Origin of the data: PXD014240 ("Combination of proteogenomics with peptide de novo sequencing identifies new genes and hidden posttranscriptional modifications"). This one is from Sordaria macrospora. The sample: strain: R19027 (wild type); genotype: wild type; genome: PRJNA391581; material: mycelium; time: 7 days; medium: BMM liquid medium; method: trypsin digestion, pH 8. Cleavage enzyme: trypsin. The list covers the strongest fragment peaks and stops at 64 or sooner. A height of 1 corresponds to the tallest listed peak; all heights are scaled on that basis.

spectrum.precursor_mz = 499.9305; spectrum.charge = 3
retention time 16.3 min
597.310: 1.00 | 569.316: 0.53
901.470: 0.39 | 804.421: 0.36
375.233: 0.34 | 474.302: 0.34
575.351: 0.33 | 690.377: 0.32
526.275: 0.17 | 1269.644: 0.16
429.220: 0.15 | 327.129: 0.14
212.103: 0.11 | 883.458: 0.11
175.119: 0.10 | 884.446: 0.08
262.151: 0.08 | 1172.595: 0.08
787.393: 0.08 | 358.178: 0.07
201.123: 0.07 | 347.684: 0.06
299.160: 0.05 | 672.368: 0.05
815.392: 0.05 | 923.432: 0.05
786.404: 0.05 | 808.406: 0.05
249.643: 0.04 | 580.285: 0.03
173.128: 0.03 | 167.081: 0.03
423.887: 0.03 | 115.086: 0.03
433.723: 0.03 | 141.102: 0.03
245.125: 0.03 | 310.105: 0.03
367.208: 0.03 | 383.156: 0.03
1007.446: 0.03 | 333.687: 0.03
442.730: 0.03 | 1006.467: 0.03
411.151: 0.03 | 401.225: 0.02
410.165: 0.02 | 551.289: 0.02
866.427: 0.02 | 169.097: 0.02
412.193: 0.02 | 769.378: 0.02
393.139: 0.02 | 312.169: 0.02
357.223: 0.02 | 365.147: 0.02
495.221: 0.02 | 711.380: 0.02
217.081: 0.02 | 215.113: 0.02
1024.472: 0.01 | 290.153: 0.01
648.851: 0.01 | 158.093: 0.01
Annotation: 175.12: y1; 262.15: y2; 375.23: y3; 474.30: y4; 575.35: y5; 690.38: y6; 804.42: y7; 901.47: y8; 648.85: y12++; 429.22: b4; 215.11: b4++; 526.28: b5; 597.31: b6; 299.16: b6++; 347.68: b7++; 808.41: b8; 923.43: b9; 1024.47: b10; 158.09: y1-NH3; 245.13: y2-NH3; 357.22: y3-H2O; 672.37: y6-H2O; 786.40: y7-H2O; 787.39: y7-NH3; 883.46: y8-H2O; 884.45: y8-NH3; 442.73: y8-NH3++; 412.19: b4-NH3; 580.29: b6-NH3; 290.15: b6-H2O++; 1006.47: b10-H2O; 1007.45: b10-NH3; 401.23: a4; 569.32: a6; 141.10: internal AP-CO; 169.10: internal AP; 173.13: internal TV-CO; 201.12: internal TV; 212.10: internal PN; 217.08: internal DT; 327.13: internal PND; 495.22: internal PAPND
Sequences that fit:
1. SNRAPAPNDTVLSR (99%)
Modifications: none | Intensity explained: 87% | Bond coverage: 11 of 13 | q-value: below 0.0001 | Source protein: Uncharacterized protein (SMACR_03292, A0A8S8ZXW7) | Species: Sordaria macrospora | Precursor neutral mass: 1496.770 Da